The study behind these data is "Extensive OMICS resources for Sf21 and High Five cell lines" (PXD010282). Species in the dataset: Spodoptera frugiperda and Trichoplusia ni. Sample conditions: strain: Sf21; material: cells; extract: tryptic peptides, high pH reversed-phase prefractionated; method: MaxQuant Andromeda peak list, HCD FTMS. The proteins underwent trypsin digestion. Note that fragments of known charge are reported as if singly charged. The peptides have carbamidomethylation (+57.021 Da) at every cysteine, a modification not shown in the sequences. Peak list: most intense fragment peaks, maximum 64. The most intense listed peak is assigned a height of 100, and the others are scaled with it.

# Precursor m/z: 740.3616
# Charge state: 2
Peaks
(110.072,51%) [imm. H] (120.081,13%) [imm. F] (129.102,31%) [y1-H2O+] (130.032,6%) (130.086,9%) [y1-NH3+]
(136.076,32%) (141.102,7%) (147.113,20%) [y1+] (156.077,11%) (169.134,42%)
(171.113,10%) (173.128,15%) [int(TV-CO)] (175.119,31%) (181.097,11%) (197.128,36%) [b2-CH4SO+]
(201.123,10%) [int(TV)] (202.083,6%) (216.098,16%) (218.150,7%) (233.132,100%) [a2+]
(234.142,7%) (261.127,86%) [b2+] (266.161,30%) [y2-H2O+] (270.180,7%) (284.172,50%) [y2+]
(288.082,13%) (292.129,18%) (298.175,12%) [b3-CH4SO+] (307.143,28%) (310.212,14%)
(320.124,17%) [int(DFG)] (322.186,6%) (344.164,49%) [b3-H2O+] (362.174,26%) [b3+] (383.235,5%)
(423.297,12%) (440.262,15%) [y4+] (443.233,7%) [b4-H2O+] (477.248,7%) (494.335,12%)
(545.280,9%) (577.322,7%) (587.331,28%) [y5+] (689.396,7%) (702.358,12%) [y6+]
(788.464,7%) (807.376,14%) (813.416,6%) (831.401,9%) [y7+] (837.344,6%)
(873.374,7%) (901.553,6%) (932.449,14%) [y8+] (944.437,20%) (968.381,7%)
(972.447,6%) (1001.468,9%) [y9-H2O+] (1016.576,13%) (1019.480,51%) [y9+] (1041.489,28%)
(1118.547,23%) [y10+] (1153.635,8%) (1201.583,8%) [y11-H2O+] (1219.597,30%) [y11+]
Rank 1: M[Oxidation]LTVSTEDFGVHK
Certainty: high, 99%
Calculated monoisotopic mass: 1478.7075 Da
Backbone bonds with an ion: 10 of 12